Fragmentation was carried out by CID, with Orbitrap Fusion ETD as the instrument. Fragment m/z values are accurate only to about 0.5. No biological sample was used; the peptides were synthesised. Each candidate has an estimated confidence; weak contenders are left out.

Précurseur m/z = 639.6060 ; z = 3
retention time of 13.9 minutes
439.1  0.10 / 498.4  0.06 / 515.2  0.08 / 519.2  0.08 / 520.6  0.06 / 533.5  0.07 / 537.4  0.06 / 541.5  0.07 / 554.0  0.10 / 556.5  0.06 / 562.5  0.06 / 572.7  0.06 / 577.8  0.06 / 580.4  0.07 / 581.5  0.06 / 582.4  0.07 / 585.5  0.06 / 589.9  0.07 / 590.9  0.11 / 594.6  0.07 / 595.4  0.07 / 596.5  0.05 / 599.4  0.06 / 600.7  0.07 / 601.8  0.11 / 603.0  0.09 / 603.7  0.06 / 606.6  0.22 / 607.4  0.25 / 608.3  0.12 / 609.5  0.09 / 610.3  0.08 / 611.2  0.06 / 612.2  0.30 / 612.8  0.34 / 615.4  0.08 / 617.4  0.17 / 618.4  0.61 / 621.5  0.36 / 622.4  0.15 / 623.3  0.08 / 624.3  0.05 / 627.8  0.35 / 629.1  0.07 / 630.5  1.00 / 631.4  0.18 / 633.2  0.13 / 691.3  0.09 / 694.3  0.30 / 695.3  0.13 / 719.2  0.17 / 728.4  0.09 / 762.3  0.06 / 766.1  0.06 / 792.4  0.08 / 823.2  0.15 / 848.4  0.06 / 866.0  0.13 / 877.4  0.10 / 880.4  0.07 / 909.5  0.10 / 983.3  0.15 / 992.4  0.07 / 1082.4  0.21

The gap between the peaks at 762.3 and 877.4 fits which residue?
The match is aspartate (D): gap 115.1, residue mass 115.0.

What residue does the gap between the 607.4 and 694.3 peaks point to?
Spacing 86.9 -> serine (S), residue mass 87.0.

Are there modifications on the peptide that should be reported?
Yes, as follows: oxidation on M3 and carbamidomethylation on C8.

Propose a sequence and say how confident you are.
VSM(ox)KHYDC(cam)GESGNNFR
Estimated probability: 0.99

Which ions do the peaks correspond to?
- 612.2: b10 2+
- 694.3: y6
- 607.4: y5
- 823.2: y7
- 866.0: y14 2+
- 695.3: y6 M+1
- 608.3: y5 M+1
- 909.5: y15 2+
- 877.4: b7
- 439.1: b7 2+
- 728.4: y12 2+
- 519.2: b8 2+
- 792.4: y13 2+
- 880.4: y8
- 762.3: b6
- 599.4: b5

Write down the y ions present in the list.
y5, y6, y7, y8, y12, y13, y14 and y15.